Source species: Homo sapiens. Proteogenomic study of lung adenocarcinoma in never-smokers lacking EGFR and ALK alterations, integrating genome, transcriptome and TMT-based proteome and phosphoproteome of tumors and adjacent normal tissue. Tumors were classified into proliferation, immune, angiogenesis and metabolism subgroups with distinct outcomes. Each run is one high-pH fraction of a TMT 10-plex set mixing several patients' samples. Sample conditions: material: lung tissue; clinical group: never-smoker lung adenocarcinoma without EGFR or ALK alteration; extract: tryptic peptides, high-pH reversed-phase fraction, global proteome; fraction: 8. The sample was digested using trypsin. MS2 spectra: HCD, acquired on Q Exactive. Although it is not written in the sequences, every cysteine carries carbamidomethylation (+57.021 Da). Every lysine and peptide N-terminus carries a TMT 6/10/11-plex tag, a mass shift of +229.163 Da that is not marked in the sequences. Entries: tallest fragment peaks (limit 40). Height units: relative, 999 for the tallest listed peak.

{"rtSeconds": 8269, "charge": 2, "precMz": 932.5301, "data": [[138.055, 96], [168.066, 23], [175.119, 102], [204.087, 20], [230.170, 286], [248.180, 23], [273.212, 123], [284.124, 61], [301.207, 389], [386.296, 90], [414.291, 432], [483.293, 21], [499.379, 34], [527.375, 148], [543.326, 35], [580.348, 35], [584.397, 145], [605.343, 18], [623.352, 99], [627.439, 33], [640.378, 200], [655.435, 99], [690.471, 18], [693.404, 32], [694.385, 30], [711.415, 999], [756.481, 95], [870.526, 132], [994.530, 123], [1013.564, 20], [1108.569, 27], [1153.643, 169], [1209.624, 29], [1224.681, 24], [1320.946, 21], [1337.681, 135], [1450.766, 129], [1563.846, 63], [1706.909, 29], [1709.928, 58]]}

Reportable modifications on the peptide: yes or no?
No.

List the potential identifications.
ALIGATNPADAPPGTIR
Confidence: 99%

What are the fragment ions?
175.119	y1
543.326	y5
640.378	y6
711.415	y7
994.530	y10
1108.569	y11
1209.624	y12
1337.681	y14
1450.766	y15
1563.846	y16
301.207	b1
414.291	b2
527.375	b3
584.397	b4
655.435	b5
756.481	b6
870.526	b7
1153.643	b10
1224.681	b11
623.352	y6-NH3
693.404	y7-H2O
694.385	y7-NH3
273.212	a1
386.296	a2
499.379	a3
627.439	a5
284.124	internal PAD
230.170	whole tag

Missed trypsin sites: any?
Zero.

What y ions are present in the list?
y1, y5, y6, y7, y10, y11, y12, y14, y15 and y16.

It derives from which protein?
Nucleoside diphosphate kinase 3 (NME3, Q13232), residues 106 to 122.